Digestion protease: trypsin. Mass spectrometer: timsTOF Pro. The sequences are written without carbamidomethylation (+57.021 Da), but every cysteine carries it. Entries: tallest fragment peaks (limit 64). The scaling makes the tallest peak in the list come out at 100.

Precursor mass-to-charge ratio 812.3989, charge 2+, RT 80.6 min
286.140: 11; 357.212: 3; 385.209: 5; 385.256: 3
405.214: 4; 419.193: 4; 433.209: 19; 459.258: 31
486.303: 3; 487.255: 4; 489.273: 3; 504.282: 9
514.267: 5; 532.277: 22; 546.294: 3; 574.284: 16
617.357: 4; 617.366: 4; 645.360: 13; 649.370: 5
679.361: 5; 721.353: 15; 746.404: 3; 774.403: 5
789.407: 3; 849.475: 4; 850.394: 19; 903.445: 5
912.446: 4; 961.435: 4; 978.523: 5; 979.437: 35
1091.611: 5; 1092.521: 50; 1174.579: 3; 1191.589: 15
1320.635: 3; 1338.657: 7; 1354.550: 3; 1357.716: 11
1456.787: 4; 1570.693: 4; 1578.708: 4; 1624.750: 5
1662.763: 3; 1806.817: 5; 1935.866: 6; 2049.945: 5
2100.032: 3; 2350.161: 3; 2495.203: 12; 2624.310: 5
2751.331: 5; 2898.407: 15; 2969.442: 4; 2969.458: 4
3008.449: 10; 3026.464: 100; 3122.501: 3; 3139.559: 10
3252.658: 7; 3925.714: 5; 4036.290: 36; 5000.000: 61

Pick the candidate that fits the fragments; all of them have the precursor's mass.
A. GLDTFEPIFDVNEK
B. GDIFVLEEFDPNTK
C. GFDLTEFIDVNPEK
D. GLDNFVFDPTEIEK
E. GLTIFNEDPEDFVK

The answer is B. Matched b and y ion counts: 3 for A, 14 for B, 3 for C, 2 for D and 0 for E.

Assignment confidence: confident
Assignments:
- 1092.521: y9
- 979.437: y8
- 459.258: y4
- 532.277: b5
- 850.394: y7
- 433.209: b4
- 574.284: y5
- 1191.589: y10
- 721.353: y6
- 645.360: b6
- 286.140: b3
- 504.282: a5
- 1338.657: y11
- 903.445: b8
- 774.403: b7
- 514.267: b5-H2O
- 617.366: a6
- 405.214: a4
- 961.435: y8-H2O
- 746.404: a7
- 489.273: int(FVLE)